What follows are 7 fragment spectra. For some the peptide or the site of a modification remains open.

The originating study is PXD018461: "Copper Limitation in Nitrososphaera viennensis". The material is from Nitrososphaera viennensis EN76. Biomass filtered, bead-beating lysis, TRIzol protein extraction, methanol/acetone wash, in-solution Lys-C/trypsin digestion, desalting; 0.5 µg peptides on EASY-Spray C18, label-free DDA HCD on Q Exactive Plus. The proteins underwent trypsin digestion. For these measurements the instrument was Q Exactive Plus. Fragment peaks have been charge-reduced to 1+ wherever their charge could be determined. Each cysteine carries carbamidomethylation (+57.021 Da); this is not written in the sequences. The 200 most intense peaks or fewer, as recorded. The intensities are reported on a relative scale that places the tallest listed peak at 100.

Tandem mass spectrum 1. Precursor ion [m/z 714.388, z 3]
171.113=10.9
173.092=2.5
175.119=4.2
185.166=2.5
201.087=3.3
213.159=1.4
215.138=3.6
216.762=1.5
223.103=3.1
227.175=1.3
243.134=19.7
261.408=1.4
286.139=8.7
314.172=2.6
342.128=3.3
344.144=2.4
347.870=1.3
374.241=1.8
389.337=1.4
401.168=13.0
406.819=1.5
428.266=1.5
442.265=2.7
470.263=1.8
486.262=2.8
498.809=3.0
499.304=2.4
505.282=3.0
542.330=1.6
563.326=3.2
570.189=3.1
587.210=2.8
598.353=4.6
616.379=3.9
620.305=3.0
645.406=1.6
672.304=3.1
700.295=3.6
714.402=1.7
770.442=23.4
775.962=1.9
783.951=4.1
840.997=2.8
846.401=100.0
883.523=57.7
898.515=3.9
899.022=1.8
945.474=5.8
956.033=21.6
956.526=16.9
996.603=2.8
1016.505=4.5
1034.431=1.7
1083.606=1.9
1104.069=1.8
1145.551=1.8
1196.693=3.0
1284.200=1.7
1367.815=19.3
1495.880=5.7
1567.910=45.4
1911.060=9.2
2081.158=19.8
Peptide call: TALKGADLLIEAVPEDMNLK, probability 99%
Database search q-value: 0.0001
What each peak is: y7 = 846.401; b9 = 883.523; b8 = 770.442; IE internal = 243.134; AV internal = 171.113; y8 = 945.474; y9 = 1016.505; IE-CO internal = 215.138; PEDMNL internal = 700.295; PED internal = 342.128; EA internal = 201.087; b11^2+ = 563.326; b10^2+ = 498.809; y5 = 620.305; y4 = 505.282; b12 = 1196.693; b10 = 996.603; PEDMN internal = 587.210; b9^2+ = 442.265; IEA internal = 314.172; b2 = 173.092; y10 = 1145.551; y3 = 374.241; b6 = 542.330; LL internal = 227.175

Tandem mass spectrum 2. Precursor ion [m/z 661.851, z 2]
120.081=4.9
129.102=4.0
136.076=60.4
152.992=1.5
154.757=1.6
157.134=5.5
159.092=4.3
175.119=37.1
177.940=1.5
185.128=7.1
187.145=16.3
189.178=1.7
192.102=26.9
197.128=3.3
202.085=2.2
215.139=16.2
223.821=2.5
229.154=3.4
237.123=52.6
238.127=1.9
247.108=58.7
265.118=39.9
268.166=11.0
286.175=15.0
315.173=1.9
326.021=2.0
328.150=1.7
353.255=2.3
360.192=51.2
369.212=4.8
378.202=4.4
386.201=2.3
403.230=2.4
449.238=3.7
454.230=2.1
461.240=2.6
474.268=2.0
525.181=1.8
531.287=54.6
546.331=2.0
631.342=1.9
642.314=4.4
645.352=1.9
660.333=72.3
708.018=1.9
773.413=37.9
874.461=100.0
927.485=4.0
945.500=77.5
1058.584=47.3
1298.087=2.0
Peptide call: YTLATIEGAIDR, probability 99%
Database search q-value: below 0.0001
What each peak is: y8 = 874.461; y9 = 945.500; imm(Y) = 136.076; b2-H2O = 247.108; y5 = 531.287; a2 = 237.123; b3-H2O = 360.192; y10 = 1058.584; b2 = 265.118; y7 = 773.413; y1 = 175.119; TL-CO internal = 187.145; TL internal = 215.139; TLA internal = 286.175; TLA-H2O internal = 268.166; LA internal = 185.128; LA-CO internal = 157.134; b3 = 378.202; y6-H2O = 642.314; y9-H2O = 927.485; b4 = 449.238; TL-H2O internal = 197.128; y3 = 403.230; y3-NH3 = 386.201; y4 = 474.268; a2 M+1 = 238.127

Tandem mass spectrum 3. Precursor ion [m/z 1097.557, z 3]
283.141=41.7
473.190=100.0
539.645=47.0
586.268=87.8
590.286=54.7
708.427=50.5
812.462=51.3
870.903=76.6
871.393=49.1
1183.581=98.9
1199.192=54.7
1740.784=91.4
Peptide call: ELDDILLLDIVQGLPQGEAM(ox)DINHQLSER, probability 60%
What each peak is: b4 = 473.190; y21^2+ = 1183.581; y15 = 1740.784; b5 = 586.268; y15^2+ = 870.903; PQG internal = 283.141

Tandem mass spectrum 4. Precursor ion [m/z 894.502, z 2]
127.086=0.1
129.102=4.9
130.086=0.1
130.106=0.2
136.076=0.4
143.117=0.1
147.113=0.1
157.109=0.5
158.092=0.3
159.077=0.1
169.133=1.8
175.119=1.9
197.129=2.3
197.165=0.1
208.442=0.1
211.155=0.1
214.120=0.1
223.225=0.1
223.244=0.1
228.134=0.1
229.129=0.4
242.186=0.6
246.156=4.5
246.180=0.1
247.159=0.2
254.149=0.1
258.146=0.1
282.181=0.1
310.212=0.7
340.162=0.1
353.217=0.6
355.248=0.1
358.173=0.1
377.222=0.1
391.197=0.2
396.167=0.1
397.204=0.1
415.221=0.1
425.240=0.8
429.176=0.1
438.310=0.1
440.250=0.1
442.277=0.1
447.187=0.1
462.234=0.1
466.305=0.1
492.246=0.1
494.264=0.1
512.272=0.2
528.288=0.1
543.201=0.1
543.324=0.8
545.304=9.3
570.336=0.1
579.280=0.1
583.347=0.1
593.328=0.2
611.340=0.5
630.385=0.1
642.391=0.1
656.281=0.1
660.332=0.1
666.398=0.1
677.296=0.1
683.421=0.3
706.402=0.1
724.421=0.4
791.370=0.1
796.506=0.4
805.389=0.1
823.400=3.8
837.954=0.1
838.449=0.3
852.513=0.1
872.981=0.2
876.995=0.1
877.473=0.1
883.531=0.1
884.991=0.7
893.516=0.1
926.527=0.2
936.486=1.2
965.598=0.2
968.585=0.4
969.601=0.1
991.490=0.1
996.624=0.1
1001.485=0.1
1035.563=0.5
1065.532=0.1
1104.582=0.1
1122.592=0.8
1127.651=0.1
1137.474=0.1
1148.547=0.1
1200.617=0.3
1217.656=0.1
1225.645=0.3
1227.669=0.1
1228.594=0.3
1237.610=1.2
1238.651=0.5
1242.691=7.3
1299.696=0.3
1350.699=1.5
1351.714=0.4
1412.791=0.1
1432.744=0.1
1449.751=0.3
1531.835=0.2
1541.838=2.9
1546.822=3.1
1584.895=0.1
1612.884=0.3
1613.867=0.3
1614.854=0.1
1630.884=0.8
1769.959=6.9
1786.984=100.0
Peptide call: IKPVIDSVLPFSDMVK, probability 90%
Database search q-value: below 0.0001
What each peak is: y1-H2O = 129.102; y7 = 823.400; y14 = 1546.822; y12 = 1350.699; y8 = 936.486; y11 = 1237.610; y10 = 1122.592; b2 = 242.186; y9 = 1035.563; y12 M+1 = 1351.714; y13 = 1449.751; b9 = 965.598; y1-H2O M+1 = 130.106; y5 = 579.280; b4 = 438.310; y1 = 147.113; y2 = 246.180; y13-NH3 = 1432.744; y10-H2O = 1104.582; y15^2+ = 837.954; b13^2+ = 706.402; b8 = 852.513; y4 = 492.246; y7-H2O = 805.389; y1-NH3 = 130.086; y3 = 377.222

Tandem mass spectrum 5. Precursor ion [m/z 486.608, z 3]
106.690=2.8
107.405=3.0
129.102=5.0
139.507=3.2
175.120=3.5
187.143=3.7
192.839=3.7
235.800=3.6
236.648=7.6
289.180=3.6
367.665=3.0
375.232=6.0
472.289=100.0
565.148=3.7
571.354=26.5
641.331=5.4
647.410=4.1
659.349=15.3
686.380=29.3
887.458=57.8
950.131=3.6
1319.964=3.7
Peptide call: TRNVSTIDVPISR, probability 99%
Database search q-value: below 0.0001
What each peak is: y4 = 472.289; b8 = 887.458; y6 = 686.380; y5 = 571.354; b6 = 659.349; y4^2+ = 236.648; y3 = 375.232; b6-H2O = 641.331; y1 = 175.120

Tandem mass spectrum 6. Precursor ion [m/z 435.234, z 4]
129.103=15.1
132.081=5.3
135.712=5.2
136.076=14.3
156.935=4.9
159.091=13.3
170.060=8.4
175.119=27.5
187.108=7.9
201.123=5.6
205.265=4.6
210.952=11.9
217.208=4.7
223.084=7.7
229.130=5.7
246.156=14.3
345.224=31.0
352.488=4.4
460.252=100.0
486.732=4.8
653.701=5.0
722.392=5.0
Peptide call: LGVSHEKADDLIDVAR, probability 90%
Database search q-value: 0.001
What each peak is: y4 = 460.252; y3 = 345.224; y1 = 175.119; y2 = 246.156; VS internal = 187.108; y2-NH3 = 229.130

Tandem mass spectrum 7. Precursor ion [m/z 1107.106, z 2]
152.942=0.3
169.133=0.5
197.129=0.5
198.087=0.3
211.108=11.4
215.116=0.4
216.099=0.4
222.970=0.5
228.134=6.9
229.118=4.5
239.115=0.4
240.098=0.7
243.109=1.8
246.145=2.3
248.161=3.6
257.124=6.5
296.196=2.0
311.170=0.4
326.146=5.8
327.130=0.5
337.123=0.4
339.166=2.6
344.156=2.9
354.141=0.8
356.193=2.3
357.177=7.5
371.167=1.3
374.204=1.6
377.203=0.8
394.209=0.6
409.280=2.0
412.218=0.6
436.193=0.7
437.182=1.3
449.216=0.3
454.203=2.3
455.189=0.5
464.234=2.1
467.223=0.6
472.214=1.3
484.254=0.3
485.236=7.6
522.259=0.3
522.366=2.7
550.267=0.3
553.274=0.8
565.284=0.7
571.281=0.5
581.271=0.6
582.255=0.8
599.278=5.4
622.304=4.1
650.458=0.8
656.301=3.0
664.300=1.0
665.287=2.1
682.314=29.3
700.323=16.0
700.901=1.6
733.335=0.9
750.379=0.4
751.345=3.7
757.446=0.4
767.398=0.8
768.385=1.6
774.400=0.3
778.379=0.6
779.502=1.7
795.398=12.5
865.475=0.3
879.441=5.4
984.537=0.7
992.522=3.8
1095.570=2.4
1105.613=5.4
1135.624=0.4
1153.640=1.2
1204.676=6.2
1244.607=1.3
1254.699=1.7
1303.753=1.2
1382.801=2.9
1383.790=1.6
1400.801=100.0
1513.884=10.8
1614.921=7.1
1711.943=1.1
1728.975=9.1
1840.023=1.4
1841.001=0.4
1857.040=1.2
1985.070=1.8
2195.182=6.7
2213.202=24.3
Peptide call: (ac)-SVQQNTIPVVLLKEGTSETK, probability 99%
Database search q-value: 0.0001
What each peak is: y13 = 1400.801; b6-H2O = 682.314; prec = 2213.202; b6 = 700.323; b7-H2O = 795.398; b2-H2O = 211.108; y14 = 1513.884; y16 = 1728.975; b4 = 485.236; b3 = 357.177; y15 = 1614.921; VQ internal = 228.134; QQ internal = 257.124; y11 = 1204.676; QNT-H2O internal = 326.146; y8 = 879.441; b5 = 599.278; b2 = 229.118; y6 = 622.304; y9 = 992.522; y7 = 751.345; y2 = 248.161; QNT internal = 344.156; y13-H2O = 1382.801; PVVLL internal = 522.366; b3-H2O = 339.166; VQQ internal = 356.193; y4 = 464.234; PVV internal = 296.196; IPVV internal = 409.280; QN internal = 243.109; y18 = 1985.070; y13^2+ = 700.901; y17-NH3 = 1840.023; QQN internal = 371.167; QQNT internal = 472.214; y17 = 1857.040; y12 = 1303.753; y16-NH3 = 1711.943; y7-H2O = 733.335; b5-NH3 = 582.255; PVVLLK internal = 650.458; y3 = 377.203; y5 = 565.284; y18-NH3^2+ = 984.537; b4-H2O = 467.223; b5-H2O = 581.271; a5 = 571.281; PV internal = 197.129; PV-CO internal = 169.133; QN-CO internal = 215.116; y14^2+ = 757.446; NT internal = 216.099; NT-H2O internal = 198.087